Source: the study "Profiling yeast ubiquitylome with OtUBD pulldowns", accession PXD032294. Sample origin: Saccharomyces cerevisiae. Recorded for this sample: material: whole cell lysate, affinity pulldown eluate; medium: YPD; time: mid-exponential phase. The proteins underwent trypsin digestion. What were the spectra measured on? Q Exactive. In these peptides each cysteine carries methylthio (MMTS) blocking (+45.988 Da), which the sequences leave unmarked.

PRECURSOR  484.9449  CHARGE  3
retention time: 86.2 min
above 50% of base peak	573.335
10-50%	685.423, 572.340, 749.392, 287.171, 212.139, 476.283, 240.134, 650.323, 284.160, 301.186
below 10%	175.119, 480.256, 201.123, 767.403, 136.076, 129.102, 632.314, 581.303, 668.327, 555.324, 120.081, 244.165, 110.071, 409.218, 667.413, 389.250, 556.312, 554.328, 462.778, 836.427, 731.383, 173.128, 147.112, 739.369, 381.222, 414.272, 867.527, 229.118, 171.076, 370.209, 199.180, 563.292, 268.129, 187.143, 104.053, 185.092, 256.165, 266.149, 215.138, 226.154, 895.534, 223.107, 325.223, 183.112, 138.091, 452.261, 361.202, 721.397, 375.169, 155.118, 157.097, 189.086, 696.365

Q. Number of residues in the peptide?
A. Residues: 14.

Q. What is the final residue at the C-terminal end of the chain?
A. Arginine [R].

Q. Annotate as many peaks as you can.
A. 175.119 [y1] | 389.250 [y3] | 476.283 [y4] | 573.335 [y5] | 287.171 [y5²⁺] | 409.218 [b4] | 480.256 [b5] | 581.303 [b6] | 767.403 [b8] | 555.324 [y5-H2O] | 556.312 [y5-NH3] | 563.292 [b6-H2O] | 650.323 [b7-H2O] | 749.392 [b8-H2O] | 244.165 [a3] | 381.222 [a4] | 452.261 [a5] | 157.097 [internal-PS-CO] | 171.076 [internal-TS-H2O] | 173.128 [internal-SL-CO] | 183.112 [internal-SL-H2O] | 185.092 [internal-PS] | 187.143 [internal-TI-CO] | 189.086 [internal-TS] | 201.123 [internal-SL] | 215.138 [internal-TI] | 110.071 [immonium H]

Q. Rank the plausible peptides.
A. ASLHATSVLPSTIR - 99%